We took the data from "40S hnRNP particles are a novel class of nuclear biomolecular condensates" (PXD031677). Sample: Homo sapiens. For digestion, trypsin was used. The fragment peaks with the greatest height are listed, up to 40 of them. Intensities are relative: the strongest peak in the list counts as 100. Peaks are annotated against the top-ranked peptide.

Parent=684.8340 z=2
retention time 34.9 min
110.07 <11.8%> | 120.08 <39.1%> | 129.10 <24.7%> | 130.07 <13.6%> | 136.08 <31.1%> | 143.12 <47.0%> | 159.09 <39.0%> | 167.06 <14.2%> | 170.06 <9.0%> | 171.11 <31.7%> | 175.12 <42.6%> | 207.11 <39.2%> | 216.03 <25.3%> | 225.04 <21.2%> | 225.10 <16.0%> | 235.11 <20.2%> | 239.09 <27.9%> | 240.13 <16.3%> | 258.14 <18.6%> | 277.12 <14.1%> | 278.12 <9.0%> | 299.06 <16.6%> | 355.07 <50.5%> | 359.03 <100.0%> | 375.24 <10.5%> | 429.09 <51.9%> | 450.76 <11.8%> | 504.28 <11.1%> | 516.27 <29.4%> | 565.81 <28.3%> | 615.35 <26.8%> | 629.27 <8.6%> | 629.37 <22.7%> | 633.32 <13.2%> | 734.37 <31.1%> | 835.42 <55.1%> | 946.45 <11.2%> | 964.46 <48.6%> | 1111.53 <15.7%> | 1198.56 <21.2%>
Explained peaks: y1 +R (175.12), y3 +SL (375.24), y4 +E (504.28), y5 +E (633.32), y6 +T (734.37), y7 +T (835.42), y8 +E (964.46), y9 +F (1111.53), y10 +S (1198.56), b2 +GL (171.11), b3 +S (258.14), y8-H2O (946.45), b3-H2O (240.13), a2 (143.12), imm(F) (120.08)
Rank 1: GLSFETTEESLR
Probability correct: 0.99
Chemical formula: C58H93N15O23
Calculated mass: 1367.6569 Da
Bonds covered: 9 of 11
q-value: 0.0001
Organism: Homo sapiens
Measured neutral mass: 1367.653 Da
Order not fixed by the main ion series: G1-L2, S10-L11